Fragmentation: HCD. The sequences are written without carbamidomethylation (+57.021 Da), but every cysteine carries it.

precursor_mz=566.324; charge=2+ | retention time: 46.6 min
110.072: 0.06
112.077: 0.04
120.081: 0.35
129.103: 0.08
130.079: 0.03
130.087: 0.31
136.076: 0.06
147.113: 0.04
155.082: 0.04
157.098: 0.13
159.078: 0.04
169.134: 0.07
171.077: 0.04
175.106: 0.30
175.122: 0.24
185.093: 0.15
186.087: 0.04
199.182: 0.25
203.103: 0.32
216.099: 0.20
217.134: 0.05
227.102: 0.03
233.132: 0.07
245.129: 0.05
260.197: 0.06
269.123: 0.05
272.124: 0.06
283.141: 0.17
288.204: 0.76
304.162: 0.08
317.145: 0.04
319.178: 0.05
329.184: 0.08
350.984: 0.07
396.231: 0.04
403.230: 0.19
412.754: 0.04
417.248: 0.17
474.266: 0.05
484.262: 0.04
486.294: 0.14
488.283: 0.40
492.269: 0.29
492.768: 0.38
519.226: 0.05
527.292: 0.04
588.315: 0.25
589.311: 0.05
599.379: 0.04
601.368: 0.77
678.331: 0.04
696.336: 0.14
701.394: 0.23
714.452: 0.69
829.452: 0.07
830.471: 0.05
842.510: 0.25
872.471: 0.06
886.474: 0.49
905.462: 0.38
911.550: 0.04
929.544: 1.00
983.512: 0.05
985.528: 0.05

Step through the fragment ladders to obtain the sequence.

The precursor ion at m/z 566.324 carries charge 2+, so its neutral mass is 1130.633 Da.

Stepping through the y ions from the C-terminus, beginning from water plus a proton (19.018):
y1 175.122: +156.104 = R
y2 304.162: +129.040 = E
y3 417.248: +113.086 = L/I
y4 488.283: +71.035 = A
y5 601.368: +113.085 = L/I
y6 714.452: +113.084 = L/I
y7 842.510: +128.058 = Q
y8 929.544: +87.034 = S
Between the last y ion and the whole peptide (MH+): 202.10 = possibly A + M, or T + T (order not shown)

So far the sequence reads {202.10}SQLLALER, with masses in place of the unread parts. L stands for leucine or isoleucine, which have the same mass.

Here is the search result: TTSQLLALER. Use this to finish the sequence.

The gap of 202.10 is TT, calculated 202.095.
Calculated mass 1130.630 Da; observed 1130.633 Da.

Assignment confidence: very strong, 99%
Peak annotations:
a2: 175.106
y1: 175.122
b2-H2O: 185.093
b2: 203.103
internal SQ: 216.099
b3-H2O: 272.124
y2: 304.162
internal TSQ: 317.145
internal SQL: 329.184
y7-H2O++: 412.754
y3: 417.248
y4: 488.283
y5: 601.368
y6: 714.452
y7: 842.510
y8: 929.544